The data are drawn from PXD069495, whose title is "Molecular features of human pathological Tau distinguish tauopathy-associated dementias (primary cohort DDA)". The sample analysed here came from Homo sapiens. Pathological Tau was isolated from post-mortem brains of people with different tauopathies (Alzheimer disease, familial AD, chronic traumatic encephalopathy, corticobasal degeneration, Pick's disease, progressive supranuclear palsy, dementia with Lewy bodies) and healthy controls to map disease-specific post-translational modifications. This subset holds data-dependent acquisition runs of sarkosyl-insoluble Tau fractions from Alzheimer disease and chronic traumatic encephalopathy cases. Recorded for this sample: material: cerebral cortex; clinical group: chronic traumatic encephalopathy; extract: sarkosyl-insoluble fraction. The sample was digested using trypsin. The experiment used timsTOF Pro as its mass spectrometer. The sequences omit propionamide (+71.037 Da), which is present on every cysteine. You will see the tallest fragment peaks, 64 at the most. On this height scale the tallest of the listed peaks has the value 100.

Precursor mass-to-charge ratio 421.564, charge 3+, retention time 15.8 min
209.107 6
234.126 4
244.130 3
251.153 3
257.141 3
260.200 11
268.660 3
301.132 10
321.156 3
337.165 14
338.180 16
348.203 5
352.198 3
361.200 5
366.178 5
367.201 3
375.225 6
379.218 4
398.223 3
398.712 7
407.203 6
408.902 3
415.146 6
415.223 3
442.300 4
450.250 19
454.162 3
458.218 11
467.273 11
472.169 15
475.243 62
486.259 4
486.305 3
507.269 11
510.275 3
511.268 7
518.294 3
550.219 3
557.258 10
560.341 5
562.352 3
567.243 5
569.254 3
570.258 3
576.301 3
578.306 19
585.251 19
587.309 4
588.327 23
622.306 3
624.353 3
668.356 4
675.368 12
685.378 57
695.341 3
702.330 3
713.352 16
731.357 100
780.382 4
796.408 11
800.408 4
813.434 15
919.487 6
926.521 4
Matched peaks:
b2	209.107
internal IH	251.153
internal HY	301.132
y2-NH3	321.156
b3	337.165
y2	338.180
internal PIH	348.203
y8+++	352.198
y6-NH3++	398.712
b4	450.250
y3-NH3	458.218
y3	475.243
internal HQLQ	507.269
internal PIHY	511.268
b5	578.306
y4	588.327
y5-NH3	668.356
b6	675.368
y5	685.378
y6-NH3	796.408
y6	813.434
y7	926.521
Proposed peptide: AHQLQPIHYR - confident, 99%
Elemental formula: C57H87N19O14 | Theoretical neutral mass: 1261.6680 Da | Share of listed intensity explained: 51% | Bonds covered: 7 of 9 | Source protein: MAP kinase-activating death domain protein (MADD, Q8WXG6) | Location: 584-593 | Protein's organism: Homo sapiens | Neutral mass: 1261.670 Da | Termini: one end was not made by the enzyme | Residues whose order the peaks leave open: A1-H2, Y9-R10